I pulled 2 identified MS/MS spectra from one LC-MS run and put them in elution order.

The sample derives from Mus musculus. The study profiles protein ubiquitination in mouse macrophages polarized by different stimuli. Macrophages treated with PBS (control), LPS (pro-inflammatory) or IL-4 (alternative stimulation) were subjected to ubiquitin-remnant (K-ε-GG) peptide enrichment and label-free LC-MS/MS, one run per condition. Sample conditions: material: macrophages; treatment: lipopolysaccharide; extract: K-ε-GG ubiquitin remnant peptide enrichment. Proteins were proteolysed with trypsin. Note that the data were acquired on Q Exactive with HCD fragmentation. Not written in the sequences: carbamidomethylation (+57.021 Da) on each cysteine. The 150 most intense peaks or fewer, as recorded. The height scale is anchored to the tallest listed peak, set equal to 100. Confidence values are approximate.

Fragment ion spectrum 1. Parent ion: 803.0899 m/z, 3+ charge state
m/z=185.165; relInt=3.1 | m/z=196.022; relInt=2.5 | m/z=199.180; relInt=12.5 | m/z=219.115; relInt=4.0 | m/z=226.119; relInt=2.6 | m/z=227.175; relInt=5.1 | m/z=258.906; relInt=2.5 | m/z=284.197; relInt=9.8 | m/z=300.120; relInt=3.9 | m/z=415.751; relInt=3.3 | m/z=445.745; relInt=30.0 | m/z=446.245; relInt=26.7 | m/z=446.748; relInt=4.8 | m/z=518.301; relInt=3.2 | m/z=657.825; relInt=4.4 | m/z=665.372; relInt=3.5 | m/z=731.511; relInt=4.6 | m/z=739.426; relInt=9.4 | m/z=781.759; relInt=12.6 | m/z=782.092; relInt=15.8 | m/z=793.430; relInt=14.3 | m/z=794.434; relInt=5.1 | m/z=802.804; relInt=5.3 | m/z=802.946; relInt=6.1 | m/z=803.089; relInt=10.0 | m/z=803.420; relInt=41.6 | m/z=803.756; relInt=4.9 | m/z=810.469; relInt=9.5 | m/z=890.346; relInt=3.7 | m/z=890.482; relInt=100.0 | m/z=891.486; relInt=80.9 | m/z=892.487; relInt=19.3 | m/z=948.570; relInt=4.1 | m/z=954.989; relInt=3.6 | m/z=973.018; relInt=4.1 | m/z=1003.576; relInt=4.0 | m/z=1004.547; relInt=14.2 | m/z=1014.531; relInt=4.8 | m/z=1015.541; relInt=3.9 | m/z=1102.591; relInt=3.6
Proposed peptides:
- IIGLDQVAGM(ox)SETALPGAFK(gg)TR picked at isotope +2 [highly likely, 90%]
Chemical formula: C104H173N29O34S | Observed mass: 2406.248 Da (M+2 peak) | Residues the ladder does not order: L4-A8, G9-M10, S11-L15, G17-A18, K20-R22
Fragment annotation: 890.482 y7, 891.486 y7 13C, 445.745 y7++, 446.245 y7++ 13C, 892.487 y7 13C2, 793.430 y6, 199.180 a2, 284.197 b3, 810.469 b8, 227.175 b2, 794.434 y6 13C, 446.748 y7++ 13C2, 1014.531 b10, 1015.541 b10 13C, 665.372 y4, 518.301 y3, 226.119 int. PGA

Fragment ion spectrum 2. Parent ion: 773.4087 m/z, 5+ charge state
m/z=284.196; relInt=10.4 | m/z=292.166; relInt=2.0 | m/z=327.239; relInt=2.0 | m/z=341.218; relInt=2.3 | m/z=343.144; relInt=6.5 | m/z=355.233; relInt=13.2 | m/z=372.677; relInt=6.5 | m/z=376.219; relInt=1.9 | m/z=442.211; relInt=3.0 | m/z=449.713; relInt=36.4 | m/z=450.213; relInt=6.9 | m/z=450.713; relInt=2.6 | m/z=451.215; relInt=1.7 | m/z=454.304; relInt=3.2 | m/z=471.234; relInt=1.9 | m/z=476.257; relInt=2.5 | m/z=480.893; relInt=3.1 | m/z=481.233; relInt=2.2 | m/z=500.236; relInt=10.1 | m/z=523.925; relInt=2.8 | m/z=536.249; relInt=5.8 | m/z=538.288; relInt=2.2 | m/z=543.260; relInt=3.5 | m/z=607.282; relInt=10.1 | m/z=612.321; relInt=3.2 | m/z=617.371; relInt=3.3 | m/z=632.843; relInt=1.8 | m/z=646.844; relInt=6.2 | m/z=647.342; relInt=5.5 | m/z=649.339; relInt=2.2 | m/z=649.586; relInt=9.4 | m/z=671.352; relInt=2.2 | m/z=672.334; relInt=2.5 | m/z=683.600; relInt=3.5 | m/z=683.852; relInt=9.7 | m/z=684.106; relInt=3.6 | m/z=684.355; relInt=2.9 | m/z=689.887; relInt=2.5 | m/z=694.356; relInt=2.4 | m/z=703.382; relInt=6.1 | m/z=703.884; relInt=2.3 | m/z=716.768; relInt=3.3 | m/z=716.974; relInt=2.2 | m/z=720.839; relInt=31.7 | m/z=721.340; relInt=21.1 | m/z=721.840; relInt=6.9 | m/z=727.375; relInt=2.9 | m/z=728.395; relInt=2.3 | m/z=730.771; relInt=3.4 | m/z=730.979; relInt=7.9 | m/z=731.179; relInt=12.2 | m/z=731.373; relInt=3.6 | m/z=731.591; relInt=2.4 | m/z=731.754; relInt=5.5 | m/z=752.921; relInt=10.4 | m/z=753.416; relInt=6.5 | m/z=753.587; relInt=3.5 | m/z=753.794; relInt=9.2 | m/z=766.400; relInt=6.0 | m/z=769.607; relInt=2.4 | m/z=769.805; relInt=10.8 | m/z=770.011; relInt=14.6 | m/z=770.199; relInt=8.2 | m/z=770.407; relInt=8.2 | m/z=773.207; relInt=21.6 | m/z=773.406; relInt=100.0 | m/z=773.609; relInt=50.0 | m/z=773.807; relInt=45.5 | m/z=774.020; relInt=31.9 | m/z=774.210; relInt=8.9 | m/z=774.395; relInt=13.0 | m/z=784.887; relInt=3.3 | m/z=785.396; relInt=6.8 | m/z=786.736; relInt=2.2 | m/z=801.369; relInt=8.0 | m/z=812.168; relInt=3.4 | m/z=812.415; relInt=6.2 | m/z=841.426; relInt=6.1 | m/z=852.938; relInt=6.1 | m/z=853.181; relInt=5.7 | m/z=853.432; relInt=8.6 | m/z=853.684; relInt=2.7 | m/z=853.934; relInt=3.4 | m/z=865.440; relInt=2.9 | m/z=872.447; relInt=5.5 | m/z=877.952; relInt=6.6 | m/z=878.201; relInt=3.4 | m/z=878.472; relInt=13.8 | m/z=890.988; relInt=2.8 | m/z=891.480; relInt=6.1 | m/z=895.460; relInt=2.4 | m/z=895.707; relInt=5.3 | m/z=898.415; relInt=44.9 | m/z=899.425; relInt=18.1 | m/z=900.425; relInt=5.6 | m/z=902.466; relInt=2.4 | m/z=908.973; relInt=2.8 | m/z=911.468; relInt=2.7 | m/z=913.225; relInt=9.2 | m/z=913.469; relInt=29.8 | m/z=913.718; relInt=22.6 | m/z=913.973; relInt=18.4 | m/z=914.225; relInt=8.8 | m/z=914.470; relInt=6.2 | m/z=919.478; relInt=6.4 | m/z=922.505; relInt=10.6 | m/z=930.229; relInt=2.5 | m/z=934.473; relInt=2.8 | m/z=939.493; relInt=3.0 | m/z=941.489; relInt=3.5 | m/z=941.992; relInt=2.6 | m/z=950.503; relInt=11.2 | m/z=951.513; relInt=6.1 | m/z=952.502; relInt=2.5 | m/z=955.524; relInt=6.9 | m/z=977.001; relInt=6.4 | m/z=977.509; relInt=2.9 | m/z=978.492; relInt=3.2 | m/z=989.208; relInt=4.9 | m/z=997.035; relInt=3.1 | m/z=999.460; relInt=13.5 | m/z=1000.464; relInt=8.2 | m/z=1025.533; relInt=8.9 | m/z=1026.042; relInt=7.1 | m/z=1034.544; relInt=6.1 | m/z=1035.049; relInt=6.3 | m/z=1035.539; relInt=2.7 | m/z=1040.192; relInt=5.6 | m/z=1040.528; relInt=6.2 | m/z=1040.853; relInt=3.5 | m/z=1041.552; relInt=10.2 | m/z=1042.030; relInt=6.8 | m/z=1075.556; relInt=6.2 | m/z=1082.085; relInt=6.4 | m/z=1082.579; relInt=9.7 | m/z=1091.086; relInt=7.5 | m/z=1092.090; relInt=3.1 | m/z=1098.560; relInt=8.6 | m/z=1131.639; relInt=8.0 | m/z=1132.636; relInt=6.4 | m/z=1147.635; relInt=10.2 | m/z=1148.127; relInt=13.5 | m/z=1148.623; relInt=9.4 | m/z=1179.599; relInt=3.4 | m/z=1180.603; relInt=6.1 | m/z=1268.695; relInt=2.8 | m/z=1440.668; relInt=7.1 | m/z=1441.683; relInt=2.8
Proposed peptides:
- VLAAVYKALSDHHVYLEGTLLKPNMVTPGHACTQK picked at isotope +1 [almost certain, 99%]
Chemical formula: C173H277N47O49S2 | Observed mass: 3862.007 Da (M+1 peak) | Residues the ladder does not order: V1-L2, K7-L9, S10-D11, Y15-L16, G18-T19, P23-V26, T33-K35
Fragment annotation: 773.406 precursor^5 13C, 773.609 precursor^5 13C2, 773.807 precursor^5 13C3, 898.415 y8, 449.713 y8++, 720.839 y13++, 773.207 precursor^5, 721.340 y13++ 13C, 899.425 y8 13C, 770.011 precursor-NH3^5 13C, 999.460 y9, 1148.127 b21++ 13C, 355.233 b4, 769.805 precursor-NH3^5, 752.921 b14++, 284.196 b3, 1147.635 b21++, 500.236 y9++, 607.282 y5, 1082.579 b20-NH3++, 1148.623 b21++ 13C2, 1025.533 b19-H2O++, 1000.464 y9 13C, 801.369 y7, 1131.639 b11, 1091.086 b20++, 1440.668 y13, 1026.042 b19-H2O++ 13C, 450.213 y8++ 13C, 721.840 y13++ 13C2, 343.144 int. PNM, 753.416 b14++ 13C, 372.677 y6++, 1132.636 b11 13C, 977.001 y18++, 1082.085 b20-H2O++, 1035.049 b19++ 13C, 1034.544 b19++, 841.426 y15++, 703.382 b13++, 536.249 y4, 900.425 y8 13C2, 543.260 int. PNMVT, 730.771 y33^5, 1179.599 y21++, 617.371 b6, 784.887 y14++, 978.492 y26+++, 454.304 b5, 480.893 y13+++, 442.211 int. PNMV, 939.493 y17-H2O++, 865.440 y23+++, 977.509 y18++ 13C, 890.988 b16++, 1441.683 y13 13C, 1268.695 b12, 450.713 y8++ 13C2, 769.607 precursor-H2O^5, 703.884 b13++ 13C, 786.736 y21+++, 292.166 int. YK, 327.239 a4, 376.219 y3, 471.234 int. KPNM, 451.215 y8++ 13C3